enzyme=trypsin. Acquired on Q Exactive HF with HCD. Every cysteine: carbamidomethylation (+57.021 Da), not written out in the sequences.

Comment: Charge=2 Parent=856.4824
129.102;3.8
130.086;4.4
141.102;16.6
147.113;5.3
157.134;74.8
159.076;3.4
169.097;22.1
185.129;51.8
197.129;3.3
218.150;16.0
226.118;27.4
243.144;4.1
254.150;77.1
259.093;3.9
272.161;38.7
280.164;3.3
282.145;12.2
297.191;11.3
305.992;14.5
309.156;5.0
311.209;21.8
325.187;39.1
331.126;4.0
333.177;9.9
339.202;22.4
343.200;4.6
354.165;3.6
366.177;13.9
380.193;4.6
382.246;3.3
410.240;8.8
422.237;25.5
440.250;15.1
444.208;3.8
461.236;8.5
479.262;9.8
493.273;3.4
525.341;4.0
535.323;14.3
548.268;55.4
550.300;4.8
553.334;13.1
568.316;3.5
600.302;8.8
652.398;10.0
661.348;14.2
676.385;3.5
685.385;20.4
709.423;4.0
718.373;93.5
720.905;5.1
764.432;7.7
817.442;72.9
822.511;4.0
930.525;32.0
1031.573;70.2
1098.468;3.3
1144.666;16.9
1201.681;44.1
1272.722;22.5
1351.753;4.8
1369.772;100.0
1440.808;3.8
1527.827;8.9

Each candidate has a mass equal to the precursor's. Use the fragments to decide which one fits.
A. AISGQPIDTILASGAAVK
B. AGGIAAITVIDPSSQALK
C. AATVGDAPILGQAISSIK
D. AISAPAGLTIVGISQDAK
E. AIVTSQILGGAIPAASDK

The answer is AISAPAGLTIVGISQDAK, option D.

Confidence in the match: confident
Labelled peaks:
  129.102 y1-18
  130.086 y1-17
  141.102 internal AP-28
  147.113 y1
  157.134 a2
  159.076 internal SA
  169.097 internal AP
  185.129 b2
  218.150 y2
  226.118 internal PAG
  254.150 b3-18
  272.161 b3
  325.187 b4-18
  331.126 internal SQD
  333.177 y3
  339.202 internal PAGL
  343.200 b4
  422.237 b5-18
  440.250 b5
  444.208 y4-17
  461.236 y4
  493.273 b6-18
  548.268 y5
  550.300 b7-18
  553.334 internal PAGLTI
  568.316 b7
  661.348 y6
  676.385 y14-18^2
  685.385 y14^2
  718.373 y7
  720.905 y15^2
  764.432 y16^2
  817.442 y8
  930.525 y9
  1031.573 y10
  1144.666 y11
  1201.681 y12
  1272.722 y13
  1351.753 y14-18
  1369.772 y14
  1440.808 y15
  1527.827 y16